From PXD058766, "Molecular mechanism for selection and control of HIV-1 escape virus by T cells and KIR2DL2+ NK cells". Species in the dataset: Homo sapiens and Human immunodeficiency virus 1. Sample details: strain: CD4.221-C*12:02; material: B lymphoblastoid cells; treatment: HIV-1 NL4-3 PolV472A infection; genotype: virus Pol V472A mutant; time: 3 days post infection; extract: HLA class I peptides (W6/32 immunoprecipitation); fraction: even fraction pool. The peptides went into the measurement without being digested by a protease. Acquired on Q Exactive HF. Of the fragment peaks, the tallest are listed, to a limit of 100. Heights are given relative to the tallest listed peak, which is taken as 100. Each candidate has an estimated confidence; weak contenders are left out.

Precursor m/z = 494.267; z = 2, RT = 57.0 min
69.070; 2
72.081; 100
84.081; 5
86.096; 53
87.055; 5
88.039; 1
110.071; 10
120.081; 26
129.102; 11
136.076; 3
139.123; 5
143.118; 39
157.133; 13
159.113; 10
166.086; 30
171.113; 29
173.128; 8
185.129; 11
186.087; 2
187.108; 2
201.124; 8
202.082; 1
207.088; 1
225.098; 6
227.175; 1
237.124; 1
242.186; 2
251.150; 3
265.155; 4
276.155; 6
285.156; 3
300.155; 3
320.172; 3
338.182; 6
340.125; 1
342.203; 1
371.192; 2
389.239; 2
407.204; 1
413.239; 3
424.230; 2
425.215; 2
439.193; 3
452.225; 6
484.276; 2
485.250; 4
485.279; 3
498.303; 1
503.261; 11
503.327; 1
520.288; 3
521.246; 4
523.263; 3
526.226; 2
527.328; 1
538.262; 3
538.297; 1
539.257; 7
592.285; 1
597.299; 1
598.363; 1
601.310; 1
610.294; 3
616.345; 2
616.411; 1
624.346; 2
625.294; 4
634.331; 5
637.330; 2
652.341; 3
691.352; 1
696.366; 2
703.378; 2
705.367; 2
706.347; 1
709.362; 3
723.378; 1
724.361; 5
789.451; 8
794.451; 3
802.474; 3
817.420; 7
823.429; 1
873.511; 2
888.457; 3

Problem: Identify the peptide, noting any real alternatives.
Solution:
1) VANSIHSLF | confident

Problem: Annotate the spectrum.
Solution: y1 +F (166.09); y4 +HSL (503.26); y5 +I (616.35); y6 +S (703.38); y7 +N (817.42); y8 +A (888.46); b2 +VA (171.11); b3 +N (285.16); b7 (709.36); y4-H2O (485.25); b7-H2O (691.35); a2 (143.12); int. SI-CO (173.13); int. AN (186.09); int. SI (201.12); int. NS (202.08); int. HS-H2O (207.09); int. HS (225.10); int. IH (251.15); int. SIH-H2O (320.17); int. SIH (338.18); int. SIHS (425.22); int. NSIH (452.23); immonium V (72.08); immonium L/I (86.10); immonium N (87.06); immonium H (110.07); immonium F (120.08)